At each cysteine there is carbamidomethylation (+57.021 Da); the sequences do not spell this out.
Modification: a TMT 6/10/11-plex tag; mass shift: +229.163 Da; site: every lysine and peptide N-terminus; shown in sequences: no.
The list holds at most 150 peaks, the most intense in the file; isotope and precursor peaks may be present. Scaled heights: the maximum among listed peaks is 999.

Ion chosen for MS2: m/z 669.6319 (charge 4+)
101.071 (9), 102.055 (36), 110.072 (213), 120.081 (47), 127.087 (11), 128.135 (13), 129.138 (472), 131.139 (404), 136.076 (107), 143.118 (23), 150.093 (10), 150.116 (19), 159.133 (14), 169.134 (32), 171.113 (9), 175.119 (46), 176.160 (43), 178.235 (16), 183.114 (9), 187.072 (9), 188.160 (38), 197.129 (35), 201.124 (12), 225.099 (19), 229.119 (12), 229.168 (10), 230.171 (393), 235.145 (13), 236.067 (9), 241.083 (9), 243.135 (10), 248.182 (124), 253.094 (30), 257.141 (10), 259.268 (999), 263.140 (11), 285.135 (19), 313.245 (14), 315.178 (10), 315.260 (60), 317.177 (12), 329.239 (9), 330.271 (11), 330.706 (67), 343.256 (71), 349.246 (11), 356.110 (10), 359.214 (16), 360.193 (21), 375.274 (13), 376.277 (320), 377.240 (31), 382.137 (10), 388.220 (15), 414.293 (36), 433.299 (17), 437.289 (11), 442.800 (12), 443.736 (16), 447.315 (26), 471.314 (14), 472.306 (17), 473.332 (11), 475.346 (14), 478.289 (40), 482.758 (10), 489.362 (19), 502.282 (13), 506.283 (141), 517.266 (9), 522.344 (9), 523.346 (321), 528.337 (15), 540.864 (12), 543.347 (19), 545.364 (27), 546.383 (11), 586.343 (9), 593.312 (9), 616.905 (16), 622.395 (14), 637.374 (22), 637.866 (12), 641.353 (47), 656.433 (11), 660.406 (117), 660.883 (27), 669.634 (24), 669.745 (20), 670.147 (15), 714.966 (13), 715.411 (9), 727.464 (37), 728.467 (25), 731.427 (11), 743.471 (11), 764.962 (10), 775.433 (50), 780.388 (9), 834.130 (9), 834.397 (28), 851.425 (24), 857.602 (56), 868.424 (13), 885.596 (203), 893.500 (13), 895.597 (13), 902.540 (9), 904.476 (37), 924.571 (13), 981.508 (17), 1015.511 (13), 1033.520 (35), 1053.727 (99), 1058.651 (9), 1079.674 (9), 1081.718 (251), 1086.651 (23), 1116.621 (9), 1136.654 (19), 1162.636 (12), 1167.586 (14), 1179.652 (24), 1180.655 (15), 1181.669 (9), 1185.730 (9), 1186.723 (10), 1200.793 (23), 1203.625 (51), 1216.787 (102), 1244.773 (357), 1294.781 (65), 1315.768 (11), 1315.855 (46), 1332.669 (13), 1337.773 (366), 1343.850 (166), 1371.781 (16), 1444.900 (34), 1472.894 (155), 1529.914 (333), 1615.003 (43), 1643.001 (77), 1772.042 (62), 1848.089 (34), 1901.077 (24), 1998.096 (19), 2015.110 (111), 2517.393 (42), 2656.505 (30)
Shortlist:
1) LAGGKPVYVEGLEEN[Deamidated]HFK: 99%
Calculated monoisotopic mass: 2674.4939 Da; Bonds covered: 16 of 17; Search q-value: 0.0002; Protein match: Aspartate aminotransferase (aspB, P53001); Location: 133-150; Taxon: Bacillus subtilis; Stretches of unproven order: P6-V7
Fragment assignments: 102.055 Imm-E; 110.072 Imm-H; 120.081 Imm-F; 128.135 reporter; 129.138 reporter; 131.139 reporter; 136.076 Imm-Y; 143.118 int GL-CO; 169.134 int PV-CO; 171.113 int GL; 187.072 int EG; 197.129 int PV; 201.124 int VE-CO; 225.099 int N[Deamidated]H-CO; 229.119 int VE; 230.171 whole tag; 235.145 int VY-CO; 243.135 int LE; 253.094 int N[Deamidated]H; 257.141 int HF-CO; 263.140 int VY; 285.135 int HF; 315.260 a1; 330.706 y3^2; 343.256 b1; 360.193 int PVY; 376.277 y1; 382.137 int EN[Deamidated]H; 388.220 y4^2; 414.293 b2; 443.736 y5-H2O^2; 471.314 b3; 517.266 y6^2; 523.346 y2; 528.337 b4; 543.347 int AGGK; 593.312 y8-H2O^2; 660.406 y3; 669.634 precursor^4; 775.433 y4; 857.602 a5; 885.596 b5; 904.476 y5; 1015.511 y6-H2O; 1033.520 y6; 1053.727 a7; 1081.718 b7; 1203.625 y8; 1216.787 a8; 1244.773 b8; 1315.855 a9; 1332.669 y9; 1343.850 b9; 1444.900 a10; 1472.894 b10; 1529.914 b11; 1615.003 a12; 1643.001 b12; 1772.042 b13; 1901.077 b14; 1998.096 b15-H2O

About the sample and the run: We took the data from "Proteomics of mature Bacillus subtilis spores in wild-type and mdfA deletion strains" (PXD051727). Organism: Bacillus subtilis PY79. Digest: trypsin. The instrument was Orbitrap Fusion.